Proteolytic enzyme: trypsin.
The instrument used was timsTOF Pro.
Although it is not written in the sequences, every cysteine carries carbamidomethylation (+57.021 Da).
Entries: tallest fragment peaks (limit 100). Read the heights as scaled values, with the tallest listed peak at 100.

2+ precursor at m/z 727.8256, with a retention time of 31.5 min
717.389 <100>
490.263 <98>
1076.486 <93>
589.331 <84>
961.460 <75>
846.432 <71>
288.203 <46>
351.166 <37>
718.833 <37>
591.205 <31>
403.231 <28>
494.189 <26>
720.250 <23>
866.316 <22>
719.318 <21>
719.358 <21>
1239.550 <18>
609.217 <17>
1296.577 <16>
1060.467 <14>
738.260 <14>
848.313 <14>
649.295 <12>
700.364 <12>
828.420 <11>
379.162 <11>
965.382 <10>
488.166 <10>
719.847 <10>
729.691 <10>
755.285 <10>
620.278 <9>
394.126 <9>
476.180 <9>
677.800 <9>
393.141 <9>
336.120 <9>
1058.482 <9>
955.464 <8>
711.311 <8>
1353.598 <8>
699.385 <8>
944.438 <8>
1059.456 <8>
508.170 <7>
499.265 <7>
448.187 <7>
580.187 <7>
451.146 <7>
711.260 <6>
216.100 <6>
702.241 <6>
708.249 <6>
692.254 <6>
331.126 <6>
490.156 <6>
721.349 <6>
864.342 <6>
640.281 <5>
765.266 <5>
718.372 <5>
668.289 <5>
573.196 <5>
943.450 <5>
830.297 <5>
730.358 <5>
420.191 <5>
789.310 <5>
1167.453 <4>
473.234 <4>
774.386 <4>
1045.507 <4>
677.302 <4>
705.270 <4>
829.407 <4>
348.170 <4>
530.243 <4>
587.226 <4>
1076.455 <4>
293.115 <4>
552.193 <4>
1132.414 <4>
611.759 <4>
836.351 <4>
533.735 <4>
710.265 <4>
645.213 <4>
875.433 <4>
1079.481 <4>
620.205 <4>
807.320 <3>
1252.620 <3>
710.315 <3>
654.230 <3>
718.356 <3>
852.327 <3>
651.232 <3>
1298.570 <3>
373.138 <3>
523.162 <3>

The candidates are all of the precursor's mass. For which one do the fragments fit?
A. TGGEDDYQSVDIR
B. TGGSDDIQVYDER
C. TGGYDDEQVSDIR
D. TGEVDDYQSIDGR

C

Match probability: 99%
Peak annotations: y6 (717.389); y4 (490.263); y9 (1076.486); y5 (589.331); y8 (961.460); y7 (846.432); y2 (288.203); a4 (351.166); b6-H2O (591.205); y3 (403.231); b5 (494.189); b7-H2O (720.250); b8 (866.316); precursor-NH3²⁺ (719.318); y10 (1239.550); b6 (609.217); y11 (1296.577); b7 (738.260); b8-H2O (848.313); y6-NH3 (700.364); y7-H2O (828.420); b4 (379.162); b9 (965.382); int. DDEQ (488.166); y10²⁺ (620.278); int. YDD (394.126); b5-H2O (476.180); int. GGYD (393.141); int. GYD (336.120); y9-H2O (1058.482); y12 (1353.598); y6-H2O (699.385); y8-NH3 (944.438); y9-NH3 (1059.456); int. GYDD (451.146); b3 (216.100); y11-NH3²⁺ (640.281); y12-H2O²⁺ (668.289); y8-H2O (943.450); b11 (1167.453); y4-NH3 (473.234); y12²⁺ (677.302); y7-NH3 (829.407); a7 (710.265); int. DEQ (373.138)